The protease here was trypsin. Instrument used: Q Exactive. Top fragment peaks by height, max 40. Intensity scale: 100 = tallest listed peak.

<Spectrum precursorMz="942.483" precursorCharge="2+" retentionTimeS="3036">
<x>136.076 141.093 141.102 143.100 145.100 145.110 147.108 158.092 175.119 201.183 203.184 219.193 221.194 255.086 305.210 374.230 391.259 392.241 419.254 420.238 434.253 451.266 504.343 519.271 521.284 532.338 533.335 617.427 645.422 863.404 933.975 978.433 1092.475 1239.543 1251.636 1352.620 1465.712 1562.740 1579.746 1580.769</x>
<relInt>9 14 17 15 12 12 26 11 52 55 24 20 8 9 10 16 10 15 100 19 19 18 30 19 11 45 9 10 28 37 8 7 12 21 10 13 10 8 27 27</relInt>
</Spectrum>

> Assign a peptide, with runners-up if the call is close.
(itraq8)-NLLFNDNTEC(cam)LAR
How sure: 99%

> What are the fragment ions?
y1-NH3 158.092
y1 175.119
a1 391.259
b1 419.254
a2 504.343
y4 519.271
b2 532.338
a3 617.427
b3 645.422
y7 863.404
precursor-NH3++ 933.975
y8 978.433
y9 1092.475
y10 1239.543
y11 1352.620
y12 1465.712

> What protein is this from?
Lactotransferrin (LTF, P02788), residues 659 to 671.